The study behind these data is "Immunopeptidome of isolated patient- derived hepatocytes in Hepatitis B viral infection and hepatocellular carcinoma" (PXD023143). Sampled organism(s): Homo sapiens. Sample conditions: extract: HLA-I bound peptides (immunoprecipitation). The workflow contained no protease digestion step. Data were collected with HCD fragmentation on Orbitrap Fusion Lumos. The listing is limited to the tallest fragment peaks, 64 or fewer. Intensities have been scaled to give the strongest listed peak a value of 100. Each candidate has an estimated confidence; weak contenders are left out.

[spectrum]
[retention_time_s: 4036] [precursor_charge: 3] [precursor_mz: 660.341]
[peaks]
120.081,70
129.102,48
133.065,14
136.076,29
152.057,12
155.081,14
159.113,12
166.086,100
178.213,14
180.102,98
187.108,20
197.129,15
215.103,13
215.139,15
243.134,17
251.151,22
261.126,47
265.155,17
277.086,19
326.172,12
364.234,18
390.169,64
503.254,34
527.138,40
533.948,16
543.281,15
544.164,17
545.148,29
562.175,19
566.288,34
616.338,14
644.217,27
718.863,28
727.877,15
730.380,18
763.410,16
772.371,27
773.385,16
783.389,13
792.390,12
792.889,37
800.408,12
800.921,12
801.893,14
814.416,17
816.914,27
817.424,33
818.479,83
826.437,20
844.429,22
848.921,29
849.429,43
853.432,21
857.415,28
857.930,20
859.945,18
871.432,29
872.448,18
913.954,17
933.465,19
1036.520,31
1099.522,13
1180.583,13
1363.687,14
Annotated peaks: 166.086 y1 +F; 265.155 y2 +V; 1036.520 y10; 859.945 y16^2; 933.465 y17^2 +M(+15.99); 261.126 b2 +IM(+15.99); 390.169 b3 +E; 503.254 b4 +L; 616.338 b5 +I; 730.380 b6 +N; 844.429 b7 +N; 814.416 b15^2; 857.930 b16^2 +S; 197.129 b2-CH4SO; 326.172 b3-CH4SO; 848.921 b16-H2O^2; 120.081 Imm-F; 136.076 Imm-Y; 849.429 b16-H2O^2 13C
Candidate peptides: {"IM(+15.99)ELINNVAKAHGGYSVF": "very strong"}
Modified residues: oxidation on M2; Chemical formula: C89H139N23O26S; Calculated mass: 1977.9982 Da; Share of listed intensity explained: 37%; Protein match: ATP synthase F(1) complex subunit beta, mitochondrial (ATP5F1B, P06576); Position in protein: 216-233